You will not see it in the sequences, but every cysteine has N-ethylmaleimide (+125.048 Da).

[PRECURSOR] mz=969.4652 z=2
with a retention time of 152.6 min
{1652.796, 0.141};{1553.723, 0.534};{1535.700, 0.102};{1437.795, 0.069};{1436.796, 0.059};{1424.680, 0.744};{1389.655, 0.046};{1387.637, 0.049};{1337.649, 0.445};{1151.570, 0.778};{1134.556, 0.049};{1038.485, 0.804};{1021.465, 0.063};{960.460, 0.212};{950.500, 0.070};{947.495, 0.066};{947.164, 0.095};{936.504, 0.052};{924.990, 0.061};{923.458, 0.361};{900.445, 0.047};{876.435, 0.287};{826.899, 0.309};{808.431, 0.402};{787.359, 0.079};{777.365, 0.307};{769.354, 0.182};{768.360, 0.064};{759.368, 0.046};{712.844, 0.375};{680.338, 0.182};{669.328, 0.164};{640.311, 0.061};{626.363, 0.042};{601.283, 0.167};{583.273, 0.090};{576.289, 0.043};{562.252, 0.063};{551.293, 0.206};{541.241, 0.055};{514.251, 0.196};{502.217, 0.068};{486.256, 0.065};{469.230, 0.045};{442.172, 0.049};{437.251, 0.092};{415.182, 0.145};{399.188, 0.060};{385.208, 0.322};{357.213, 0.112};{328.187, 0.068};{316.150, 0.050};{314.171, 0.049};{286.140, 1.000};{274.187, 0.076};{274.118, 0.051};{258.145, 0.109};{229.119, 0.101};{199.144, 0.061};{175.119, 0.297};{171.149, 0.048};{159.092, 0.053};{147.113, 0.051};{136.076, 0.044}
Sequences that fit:
1. ADVVESWIDDKENYVR - secure
Modifications: none
Chemical formula: C85H128N22O30
Calculated monoisotopic mass: 1936.9167 Da
Mass error: -0.4 ppm
Backbone bonds with an ion: 14 of 15
Source protein: Spectrin alpha chain (alpha-Spec, P13395)
Taxon: Drosophila melanogaster
Interpreted peaks: 175.119 (y1), 274.187 (y2), 437.251 (y3), 551.293 (y4), 680.338 (y5), 808.431 (y6), 923.458 (y7), 1038.485 (y8), 1151.570 (y9), 576.289 (y9++), 1337.649 (y10), 669.328 (y10++), 1424.680 (y11), 712.844 (y11++), 1553.723 (y12), 777.365 (y12++), 1652.796 (y13), 826.899 (y13++), 876.435 (y14++), 286.140 (b3), 385.208 (b4), 514.251 (b5), 601.283 (b6), 787.359 (b7), 900.445 (b8), 1387.637 (b12), 1021.465 (y8-NH3), 1535.700 (y12-H2O), 768.360 (y12-H2O++), 583.273 (b6-H2O), 769.354 (b7-H2O), 258.145 (a3), 357.213 (a4), 486.256 (a5), 759.368 (a7), 960.460 (precursor-H2O++), 171.149 (int(VV-CO)), 199.144 (int(VV)), 229.119 (int(VE)), 274.118 (int(SW)), 314.171 (int(DVV)), 316.150 (int(VES)), 328.187 (int(VVE)), 136.076 (Imm-Y), 159.092 (Imm-W)

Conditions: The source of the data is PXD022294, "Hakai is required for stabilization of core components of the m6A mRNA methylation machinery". Biological source: Drosophila melanogaster. The study asks how the E3 ubiquitin ligase Hakai contributes to the m6A mRNA methyltransferase complex in Drosophila S2R+ cells. Proteome analyses compared Hakai-depleted cells with lacZ dsRNA control cells using SILAC forward and reverse label swaps, and label-free proteomes were acquired for control knockdowns. Sample details: strain: S2R+; material: cells; genotype: control knockdown (lacZ dsRNA). Digestion protease: trypsin. The instrument in this experiment was Q Exactive Plus; ions were fragmented by HCD.